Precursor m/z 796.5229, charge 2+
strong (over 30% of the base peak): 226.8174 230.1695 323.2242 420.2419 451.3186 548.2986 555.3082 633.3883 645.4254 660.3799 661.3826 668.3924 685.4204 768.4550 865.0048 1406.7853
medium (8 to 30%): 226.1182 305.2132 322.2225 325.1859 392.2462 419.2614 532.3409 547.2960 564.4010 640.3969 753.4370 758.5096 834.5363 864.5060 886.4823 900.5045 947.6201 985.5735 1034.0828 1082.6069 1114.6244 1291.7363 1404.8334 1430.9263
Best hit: (tmtpro)-NLLIGNVIK(tmtpro)
Confidence: 90%
Modifications: a TMTpro tag on the N-terminus and a TMTpro tag on K9
Theoretical neutral mass: 1591.0318 Da
Error: -0.4 ppm
Explained intensity: 15%
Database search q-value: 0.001
Precursor neutral mass: 1591.031 Da
Peak labels: 305.2132 is intact tag, 419.2614 is b1, 451.3186 is y1, 532.3409 is b2, 564.4010 is y2, 645.4254 is b3, 758.5096 is b4, 834.5363 is y5, 947.6201 is y6

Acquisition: Cleavage enzyme: trypsin. Instrument = Orbitrap Fusion Lumos.